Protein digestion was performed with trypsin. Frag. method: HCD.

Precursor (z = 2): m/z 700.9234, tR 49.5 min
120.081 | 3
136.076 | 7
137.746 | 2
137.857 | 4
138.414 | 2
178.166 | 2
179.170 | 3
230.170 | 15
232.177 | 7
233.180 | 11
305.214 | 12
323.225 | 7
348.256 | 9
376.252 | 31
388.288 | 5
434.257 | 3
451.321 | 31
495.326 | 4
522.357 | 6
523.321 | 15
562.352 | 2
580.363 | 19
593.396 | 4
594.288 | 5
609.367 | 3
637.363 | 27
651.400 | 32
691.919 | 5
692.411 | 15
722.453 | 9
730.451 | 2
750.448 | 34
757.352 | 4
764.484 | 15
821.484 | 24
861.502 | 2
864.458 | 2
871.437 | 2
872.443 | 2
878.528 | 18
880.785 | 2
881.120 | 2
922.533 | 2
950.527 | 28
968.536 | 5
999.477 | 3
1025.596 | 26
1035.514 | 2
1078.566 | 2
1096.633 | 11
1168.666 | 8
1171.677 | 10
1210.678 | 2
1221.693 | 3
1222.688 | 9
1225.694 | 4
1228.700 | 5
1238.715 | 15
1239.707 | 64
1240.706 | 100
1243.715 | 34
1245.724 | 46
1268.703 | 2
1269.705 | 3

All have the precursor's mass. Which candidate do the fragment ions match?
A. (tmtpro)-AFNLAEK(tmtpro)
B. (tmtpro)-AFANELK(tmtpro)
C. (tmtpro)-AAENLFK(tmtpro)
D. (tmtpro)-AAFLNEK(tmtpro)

Option A. Matched b and y ions by option: 12 for A, 6 for B, 4 for C and 6 for D.

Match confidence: firm
Fragment assignments: y1 at 451.321 | y2 at 580.363 | y3 at 651.400 | y4 at 764.484 | y5 at 878.528 | y6 at 1025.596 | b1 at 376.252 | b2 at 523.321 | b3 at 637.363 | b4 at 750.448 | b5 at 821.484 | b6 at 950.527 | y2-H2O at 562.352 | y5-NH3 at 861.502 | a1 at 348.256 | a2 at 495.326 | a3 at 609.367 | a4 at 722.453 | a6 at 922.533 | prec-H2O(2+) at 691.919 | prec-NH3(2+) at 692.411 | imm(F) at 120.081 | whole tag at 305.214